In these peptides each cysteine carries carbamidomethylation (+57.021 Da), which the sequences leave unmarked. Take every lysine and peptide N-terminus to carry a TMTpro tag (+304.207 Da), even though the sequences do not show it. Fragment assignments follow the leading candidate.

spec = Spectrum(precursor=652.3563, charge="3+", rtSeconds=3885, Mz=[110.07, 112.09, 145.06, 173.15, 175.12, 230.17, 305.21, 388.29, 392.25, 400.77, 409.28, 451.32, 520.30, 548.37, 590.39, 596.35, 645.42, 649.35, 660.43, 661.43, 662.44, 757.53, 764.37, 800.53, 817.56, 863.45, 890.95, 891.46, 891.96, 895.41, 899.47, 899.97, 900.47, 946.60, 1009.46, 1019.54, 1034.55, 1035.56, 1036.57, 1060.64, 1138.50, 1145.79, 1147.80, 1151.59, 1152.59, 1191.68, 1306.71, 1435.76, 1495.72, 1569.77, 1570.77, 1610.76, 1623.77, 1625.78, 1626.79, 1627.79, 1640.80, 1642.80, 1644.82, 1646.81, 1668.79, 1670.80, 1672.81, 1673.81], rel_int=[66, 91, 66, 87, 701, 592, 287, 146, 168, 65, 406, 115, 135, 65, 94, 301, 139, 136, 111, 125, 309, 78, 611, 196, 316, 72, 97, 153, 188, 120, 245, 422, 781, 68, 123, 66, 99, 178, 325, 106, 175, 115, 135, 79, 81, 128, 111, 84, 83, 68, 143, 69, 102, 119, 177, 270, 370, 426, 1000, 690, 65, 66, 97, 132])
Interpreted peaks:
* 175.12 = y1
* 817.56 = y4
* 409.28 = y4²⁺
* 946.60 = y5
* 1060.64 = y6
* 1191.68 = y7
* 596.35 = y7²⁺
* 1306.71 = y8
* 1435.76 = y9
* 392.25 = b1
* 520.30 = b2
* 649.35 = b3
* 764.37 = b4
* 895.41 = b5
* 1009.46 = b6
* 1138.50 = b7
* 590.39 = y2-NH3
* 800.53 = y4-NH3
* 400.77 = y4-NH3²⁺
* 112.09 = R-NH3 immonium
* 305.21 = whole tag
ID: SQEDMNEPLKR (confidence 99%)
Mods: only the fixed ones; Chemical formula: C70[13C]14H141N19[15N]4O27S; Theoretical neutral mass: 1954.0439 Da; Precursor mass error: +1.6 ppm; Share of listed intensity explained: 33%; Backbone bonds with an ion: 8 of 10; Protein match: CLIP-associating protein 2 (CLASP2, O75122); Position in protein: 955-965; Species: Homo sapiens; Precursor neutral mass: 1954.047 Da; Order taken from the database: P8-K10

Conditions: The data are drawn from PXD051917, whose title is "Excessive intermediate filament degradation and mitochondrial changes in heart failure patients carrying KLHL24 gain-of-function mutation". Sample from Homo sapiens. Digestion enzyme: trypsin. For these measurements the instrument was Orbitrap Exploris 480 and fragmentation was done by HCD.